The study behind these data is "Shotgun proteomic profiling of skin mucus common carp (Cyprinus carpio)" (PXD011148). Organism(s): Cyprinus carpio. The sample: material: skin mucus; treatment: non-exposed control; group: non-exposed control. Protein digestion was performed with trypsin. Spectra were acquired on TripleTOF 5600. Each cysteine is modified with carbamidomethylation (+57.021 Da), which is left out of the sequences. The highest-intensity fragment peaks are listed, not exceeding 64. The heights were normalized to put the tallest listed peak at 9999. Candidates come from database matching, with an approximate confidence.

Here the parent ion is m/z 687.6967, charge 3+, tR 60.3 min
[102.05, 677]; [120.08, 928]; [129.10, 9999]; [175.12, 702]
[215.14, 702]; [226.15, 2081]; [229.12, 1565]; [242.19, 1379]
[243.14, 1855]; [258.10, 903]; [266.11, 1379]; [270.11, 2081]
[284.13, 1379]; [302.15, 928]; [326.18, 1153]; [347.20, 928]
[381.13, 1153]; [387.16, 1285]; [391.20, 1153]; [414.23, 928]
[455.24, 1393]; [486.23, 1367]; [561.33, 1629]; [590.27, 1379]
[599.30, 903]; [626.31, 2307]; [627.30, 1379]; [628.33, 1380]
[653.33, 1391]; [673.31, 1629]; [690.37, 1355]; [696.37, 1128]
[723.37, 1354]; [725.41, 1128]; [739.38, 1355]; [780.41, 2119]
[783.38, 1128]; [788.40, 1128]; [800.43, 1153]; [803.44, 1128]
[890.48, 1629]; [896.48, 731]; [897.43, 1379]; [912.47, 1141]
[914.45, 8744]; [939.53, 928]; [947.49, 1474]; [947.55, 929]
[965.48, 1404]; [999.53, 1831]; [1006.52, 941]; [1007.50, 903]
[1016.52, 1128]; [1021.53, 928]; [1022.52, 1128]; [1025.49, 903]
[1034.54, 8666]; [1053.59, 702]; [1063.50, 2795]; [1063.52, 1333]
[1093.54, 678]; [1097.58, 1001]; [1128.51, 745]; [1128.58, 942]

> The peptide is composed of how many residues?
19 residues.

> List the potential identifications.
KLELSDNNISGSLETLAEK
Match confidence: 99%
Next best: none

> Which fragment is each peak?
102.05 is E immonium, 129.10 is y1-H2O, 242.19 is b2, 347.20 is y3, 561.33 is y5, 690.37 is y6, 783.38 is b7-NH3, 803.44 is y7, 890.48 is y8, 897.43 is b8-NH3, 914.45 is b8, 947.49 is y9, 1016.52 is y10-H2O, 1034.54 is y10